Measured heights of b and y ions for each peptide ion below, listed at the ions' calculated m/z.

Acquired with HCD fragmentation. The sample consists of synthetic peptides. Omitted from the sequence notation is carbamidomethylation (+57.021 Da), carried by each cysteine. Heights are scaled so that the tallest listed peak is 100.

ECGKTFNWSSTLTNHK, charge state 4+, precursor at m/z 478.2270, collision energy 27
147.113 : 48.4 = y1
250.135 : 9.7 = y4++
284.172 : 16.1 = y2
290.081 : 6.5 = b2
306.677 : 9.7 = y5++
357.201 : 12.9 = y6++
358.517 : 9.7 = y9+++
398.215 : 29.0 = y3
400.717 : 29.0 = y7++
444.233 : 83.9 = y8++
499.262 : 100.0 = y4
512.221 : 6.5 = b8++
521.935 : 6.5 = y13+++
537.272 : 51.6 = y9++
540.943 : 67.7 = y14+++
588.598 : 6.5 = b15+++
594.294 : 35.5 = y10++
612.346 : 61.3 = y5
667.828 : 9.7 = y11++
713.394 : 32.3 = y6
718.352 : 19.4 = y12++
723.313 : 19.4 = b6
800.426 : 35.5 = y7
837.356 : 6.5 = b7
887.458 : 32.3 = y8

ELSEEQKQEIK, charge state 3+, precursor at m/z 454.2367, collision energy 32
147.113 : 36.0 = y1
243.134 : 3.0 = b2
260.197 : 34.0 = y2
323.200 : 3.0 = y5++
387.229 : 5.0 = y6++
389.239 : 6.0 = y3
451.751 : 15.0 = y7++
516.272 : 17.0 = y8++
517.298 : 14.0 = y4
559.788 : 100.0 = y9++
616.330 : 4.0 = y10++
645.393 : 15.0 = y5
773.452 : 10.0 = y6
902.494 : 14.0 = y7
972.463 : 5.0 = b8

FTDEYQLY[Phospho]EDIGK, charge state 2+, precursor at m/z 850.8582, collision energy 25
204.134 : 47.0 = y2
249.123 : 17.0 = b2
364.150 : 17.0 = b3
493.193 : 39.0 = b4
561.288 : 15.0 = y5
604.765 : 10.0 = y9++
656.256 : 29.0 = b5
726.800 : 10.0 = y11++
784.315 : 15.0 = b6
804.318 : 87.0 = y6
897.399 : 11.0 = b7
917.402 : 100.0 = y7
1045.460 : 40.0 = y8
1208.523 : 68.0 = y9
1452.593 : 38.0 = y11

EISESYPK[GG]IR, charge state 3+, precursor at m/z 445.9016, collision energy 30
175.119 : 9.0 = y1
243.134 : 3.0 = b2
288.203 : 15.0 = y2
314.200 : 81.0 = y4++
330.166 : 1.0 = b3
395.732 : 7.0 = y5++
530.341 : 16.0 = y3
546.241 : 2.0 = b5
547.285 : 1.0 = y8++
627.394 : 100.0 = y4
790.457 : 7.0 = y5
877.489 : 16.0 = y6

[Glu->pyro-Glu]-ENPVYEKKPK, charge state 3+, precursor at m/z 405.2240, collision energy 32
147.113 : 36.0 = y1
226.082 : 54.0 = b2
244.166 : 75.0 = y2
250.681 : 5.0 = y4++
323.135 : 11.0 = b3
372.261 : 27.0 = y3
396.734 : 51.0 = y6++
446.269 : 27.0 = y7++
494.795 : 100.0 = y8++
500.355 : 21.0 = y4
629.398 : 24.0 = y5
792.461 : 78.0 = y6
891.530 : 19.0 = y7

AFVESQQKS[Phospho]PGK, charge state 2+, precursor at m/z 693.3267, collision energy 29
147.113 : 17.0 = y1
219.113 : 100.0 = b2
301.187 : 97.0 = y3
318.181 : 33.0 = b3
447.224 : 19.0 = b4
468.185 : 16.0 = y4
470.218 : 15.0 = y8++
534.740 : 23.0 = y9++
584.274 : 71.0 = y10++
596.280 : 17.0 = y5
657.808 : 21.0 = y11++
662.314 : 16.0 = b6
790.373 : 25.0 = b7
918.468 : 31.0 = b8
939.430 : 37.0 = y8
1068.472 : 25.0 = y9
1085.466 : 9.0 = b9
1167.541 : 25.0 = y10

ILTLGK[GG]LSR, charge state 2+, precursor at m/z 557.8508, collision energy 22
175.119 : 9.0 = y1
227.175 : 46.0 = b2
262.151 : 13.0 = y2
328.223 : 27.0 = b3
375.235 : 7.0 = y3
394.243 : 3.0 = y6++
441.307 : 5.0 = b4
444.767 : 68.0 = y7++
501.309 : 22.0 = y8++
617.373 : 9.0 = y4
674.394 : 53.0 = y5
740.466 : 6.0 = b6
787.478 : 32.0 = y6
853.551 : 12.0 = b7
888.526 : 100.0 = y7
940.583 : 5.0 = b8
1001.610 : 6.0 = y8

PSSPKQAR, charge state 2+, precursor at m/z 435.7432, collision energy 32
175.119 : 19.0 = y1
185.092 : 20.0 = b2
246.156 : 7.0 = y2
272.124 : 9.0 = b3
300.185 : 30.0 = y5++
343.701 : 33.0 = y6++
374.215 : 17.0 = y3
387.217 : 11.0 = y7++
502.310 : 7.0 = y4
599.362 : 74.0 = y5
686.394 : 48.0 = y6
773.426 : 100.0 = y7

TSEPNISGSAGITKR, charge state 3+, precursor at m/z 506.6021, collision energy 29
175.119 : 3.0 = y1
189.087 : 12.0 = b2
287.687 : 2.0 = y5++
318.130 : 2.0 = b3
323.206 : 2.0 = y6++
366.722 : 2.0 = y7++
395.233 : 5.0 = y8++
404.262 : 5.0 = y3
438.749 : 19.0 = y9++
495.291 : 5.0 = y10++
529.225 : 2.0 = b5
552.312 : 8.0 = y11++
574.367 : 8.0 = y5
600.838 : 100.0 = y12++
642.309 : 2.0 = b6
645.404 : 4.0 = y6
665.360 : 12.0 = y13++
708.876 : 8.0 = y14++
732.436 : 3.0 = y7
789.458 : 11.0 = y8
876.490 : 21.0 = y9
989.574 : 6.0 = y10
1103.617 : 3.0 = y11

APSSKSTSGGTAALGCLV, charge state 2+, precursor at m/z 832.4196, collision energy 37
118.086 : 6.3 = y1
169.097 : 50.6 = b2
231.170 : 100.0 = y2
256.129 : 30.4 = b3
343.161 : 21.5 = b4
391.201 : 21.5 = y3
471.256 : 41.8 = b5
481.233 : 58.3 = b11++
516.751 : 82.3 = b12++
552.270 : 44.3 = b13++
558.288 : 25.3 = b6
632.344 : 6.3 = y6
637.323 : 5.1 = b15++
659.336 : 13.9 = b7
746.368 : 16.5 = b8
803.389 : 15.2 = b9
860.411 : 22.8 = b10
961.458 : 34.2 = b11
1032.496 : 51.9 = b12
1103.533 : 88.6 = b13
1216.617 : 12.7 = b14
1273.638 : 15.2 = b15

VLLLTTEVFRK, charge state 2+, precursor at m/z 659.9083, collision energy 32
147.113 : 3.0 = y1
213.160 : 100.0 = b2
303.214 : 3.0 = y2
326.244 : 51.0 = b3
390.224 : 3.0 = y6++
439.328 : 4.0 = b4
440.748 : 10.0 = y7++
450.282 : 7.0 = y3
497.290 : 14.0 = y8++
540.376 : 1.0 = b5
549.351 : 14.0 = y4
553.832 : 26.0 = y9++
610.374 : 10.0 = y10++
678.393 : 16.0 = y5
779.441 : 38.0 = y6
880.489 : 93.0 = y7
993.573 : 60.0 = y8
1106.657 : 43.0 = y9
1219.741 : 3.0 = y10

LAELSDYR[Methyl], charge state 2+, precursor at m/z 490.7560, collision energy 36
185.128 : 38.0 = b2
189.135 : 19.0 = y1
314.171 : 10.0 = b3
352.198 : 100.0 = y2
467.225 : 6.0 = y3
554.257 : 25.0 = y4
667.341 : 24.0 = y5
796.384 : 32.0 = y6
867.421 : 24.0 = y7

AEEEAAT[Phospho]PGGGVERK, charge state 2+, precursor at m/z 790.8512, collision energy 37
147.113 : 2.0 = y1
201.087 : 31.0 = b2
303.214 : 6.0 = y2
330.130 : 24.0 = b3
400.225 : 7.0 = y8++
432.257 : 2.0 = y3
459.172 : 11.0 = b4
530.209 : 7.0 = b5
588.346 : 4.0 = y5
645.368 : 7.0 = y6
702.389 : 12.0 = y7
799.442 : 100.0 = y8
1051.493 : 3.0 = y10
1122.530 : 2.0 = y11